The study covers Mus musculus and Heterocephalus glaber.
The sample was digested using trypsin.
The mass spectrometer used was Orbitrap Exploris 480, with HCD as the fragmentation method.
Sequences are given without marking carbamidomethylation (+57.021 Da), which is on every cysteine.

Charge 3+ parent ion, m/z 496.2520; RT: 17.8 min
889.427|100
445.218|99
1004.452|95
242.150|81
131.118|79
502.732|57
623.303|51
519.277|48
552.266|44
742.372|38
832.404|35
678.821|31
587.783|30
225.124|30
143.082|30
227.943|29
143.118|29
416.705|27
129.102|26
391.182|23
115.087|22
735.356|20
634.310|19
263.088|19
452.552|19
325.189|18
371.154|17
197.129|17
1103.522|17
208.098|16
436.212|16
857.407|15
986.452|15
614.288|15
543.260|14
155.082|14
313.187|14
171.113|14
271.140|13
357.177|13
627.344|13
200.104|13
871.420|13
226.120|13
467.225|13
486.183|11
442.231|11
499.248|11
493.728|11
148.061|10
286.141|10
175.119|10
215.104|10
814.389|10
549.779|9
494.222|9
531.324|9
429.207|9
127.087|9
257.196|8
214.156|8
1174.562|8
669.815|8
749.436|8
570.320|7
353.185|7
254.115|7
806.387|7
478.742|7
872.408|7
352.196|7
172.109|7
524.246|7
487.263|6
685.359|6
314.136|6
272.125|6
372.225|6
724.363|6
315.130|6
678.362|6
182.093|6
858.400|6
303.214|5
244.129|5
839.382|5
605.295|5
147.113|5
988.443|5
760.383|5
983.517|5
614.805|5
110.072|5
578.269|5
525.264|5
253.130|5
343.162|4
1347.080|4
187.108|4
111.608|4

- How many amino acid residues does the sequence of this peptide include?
  14 residues in total.

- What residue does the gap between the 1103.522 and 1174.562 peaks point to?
  The two peaks differ by 71.040; this matches alanine (A), residue mass 71.037.

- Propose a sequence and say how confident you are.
  LQAAVDGPTDKKDE [secure]

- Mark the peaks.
  y8+	889.427
y8++	445.218
y9+	1004.452
b2+	242.150
y9++	502.732
y12++	623.303
y4+	519.277
y10++	552.266
y7+	832.404
y13-NH3++	678.821
y11++	587.783
b2-NH3+	225.124
int. AA	143.082
int. AV-CO	143.118
y7++	416.705
y3+	391.182
int. AA-CO	115.087
y6+	735.356
y5+	634.310
y2+	263.088
int. DGPT	371.154
y10+	1103.522
y8-H2O++	436.212
y9-H2O+	986.452
y10-H2O++	543.260
int. GP	155.082
b3+	313.187
int. AV	171.113
int. QAA	271.140
int. AAVD	357.177
int. QA	200.104
y8-H2O+	871.420
int. PTDK	442.231
y9-H2O++	493.728
y1+	148.061
int. AVD	286.141
int. VD	215.104
y7-H2O+	814.389
y9-NH3++	494.222
int. GP-CO	127.087
int. KK	257.196
a2+	214.156
y11+	1174.562
y8-NH3+	872.408
int. QA-CO	172.109
int. PTD	314.136
int. VDG	272.125
int. DKK	372.225
int. DK	244.129
int. AVDG	343.162
int. VD-CO	187.108

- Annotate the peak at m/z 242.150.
  The signal at m/z 242.150 corresponds to b2+, namely the first 2 residues (LQ), charge 1+.

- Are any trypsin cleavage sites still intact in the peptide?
  Missed sites: 2, after K11 and K12.

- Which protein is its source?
  B-cell receptor-associated protein (Bcap31, A0AAX6SFM9, Heterocephalus glaber), residues 256 to 269.

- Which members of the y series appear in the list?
  y1, y2, y3, y4, y5, y6, y7, y8, y9, y10, y11 and y12.